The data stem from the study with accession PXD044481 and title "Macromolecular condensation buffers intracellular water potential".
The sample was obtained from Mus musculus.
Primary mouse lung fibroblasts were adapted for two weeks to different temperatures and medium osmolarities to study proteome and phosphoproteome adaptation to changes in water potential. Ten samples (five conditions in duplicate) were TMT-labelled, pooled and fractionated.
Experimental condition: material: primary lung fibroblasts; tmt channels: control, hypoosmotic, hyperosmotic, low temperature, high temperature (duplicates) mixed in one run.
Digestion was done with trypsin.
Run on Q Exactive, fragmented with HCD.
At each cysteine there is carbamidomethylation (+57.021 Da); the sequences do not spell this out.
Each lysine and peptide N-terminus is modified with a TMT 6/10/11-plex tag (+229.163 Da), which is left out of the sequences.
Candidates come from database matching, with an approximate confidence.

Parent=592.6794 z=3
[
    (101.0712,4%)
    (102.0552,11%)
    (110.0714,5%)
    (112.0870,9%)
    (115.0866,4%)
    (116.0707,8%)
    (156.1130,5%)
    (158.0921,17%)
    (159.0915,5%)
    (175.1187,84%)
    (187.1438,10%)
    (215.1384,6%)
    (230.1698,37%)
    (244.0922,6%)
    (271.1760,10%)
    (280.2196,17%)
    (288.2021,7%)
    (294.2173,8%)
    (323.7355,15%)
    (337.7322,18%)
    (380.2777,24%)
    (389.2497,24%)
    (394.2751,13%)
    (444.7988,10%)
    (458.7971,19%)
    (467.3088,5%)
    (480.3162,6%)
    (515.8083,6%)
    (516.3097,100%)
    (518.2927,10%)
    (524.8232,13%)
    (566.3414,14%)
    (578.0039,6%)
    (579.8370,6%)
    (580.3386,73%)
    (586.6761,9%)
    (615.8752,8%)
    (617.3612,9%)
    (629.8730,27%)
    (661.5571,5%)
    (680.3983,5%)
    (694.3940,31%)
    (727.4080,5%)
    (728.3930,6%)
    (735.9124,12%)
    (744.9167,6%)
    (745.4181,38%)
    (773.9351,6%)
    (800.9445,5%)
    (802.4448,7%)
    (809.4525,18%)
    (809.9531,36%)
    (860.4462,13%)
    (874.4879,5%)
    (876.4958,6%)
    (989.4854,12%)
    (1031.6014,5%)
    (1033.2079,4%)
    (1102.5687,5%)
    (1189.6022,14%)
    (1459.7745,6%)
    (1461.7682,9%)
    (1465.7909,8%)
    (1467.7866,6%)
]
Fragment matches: 175.12 (y1 +R) | 288.20 (y2 +L) | 389.25 (y3 +T) | 518.29 (y4 +E) | 617.36 (y5 +V) | 745.42 (y6 +Q) | 860.45 (y7 +D) | 989.49 (y8 +E) | 1102.57 (y9 +L) | 1189.60 (y10 +S) | 294.22 (b1(2+) +K) | 337.73 (b2(2+) +S) | 394.28 (b3(2+) +L) | 458.80 (b4(2+) +E) | 516.31 (b5(2+) +D) | 580.34 (b6(2+) +Q) | 629.87 (b7(2+) +V) | 694.39 (b8(2+) +E) | 744.92 (b9(2+) +T) | 158.09 (y1-NH3) | 271.18 (y2-NH3) | 727.41 (y6-H2O) | 728.39 (y6-NH3) | 735.91 (b9-H2O(2+)) | 586.68 (p-H2O(3+)) | 187.14 (int(TL-CO)) | 215.14 (int(TL)) | 244.09 (int(DQ)) | 101.07 (immonium Q) | 102.06 (immonium E) | 112.09 (immonium R-NH3) | 230.17 (cleaved tag)
Top candidate: KSLEDQVETLR
ID confidence: 99%
Calculated mass: 1775.0195 Da; Precursor mass error: -1.7 ppm; Backbone bonds with an ion: 10 of 10; Organism: Mus musculus; Observed mass: 1775.016 Da